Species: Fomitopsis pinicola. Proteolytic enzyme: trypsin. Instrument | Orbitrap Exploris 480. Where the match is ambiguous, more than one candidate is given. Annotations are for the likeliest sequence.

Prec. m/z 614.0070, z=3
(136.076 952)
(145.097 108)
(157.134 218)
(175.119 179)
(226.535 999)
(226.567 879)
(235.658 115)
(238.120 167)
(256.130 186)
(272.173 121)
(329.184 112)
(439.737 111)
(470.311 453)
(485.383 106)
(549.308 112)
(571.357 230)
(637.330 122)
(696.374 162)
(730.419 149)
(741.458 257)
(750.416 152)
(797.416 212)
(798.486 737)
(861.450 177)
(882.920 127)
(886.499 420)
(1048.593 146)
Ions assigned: y1 = 175.119; y4 = 470.311; y4²⁺ = 235.658; y5 = 571.357; y7 = 741.458; y8 = 798.486; int NIT = 329.184; imm(Y) = 136.076
Peptide candidates: {"KHNITPTSYGGLTPVVR": "fairly confident, 90%"}
Modifications: none
Source protein: NADP-dependent oxidoreductase domain-containing protein (FOMPIDRAFT_1024563, S8DZX5)
Residues: 181-197
Neutral mass: 1838.999 Da
Order taken from the database: K1-Y9, G11-L12, P14-V16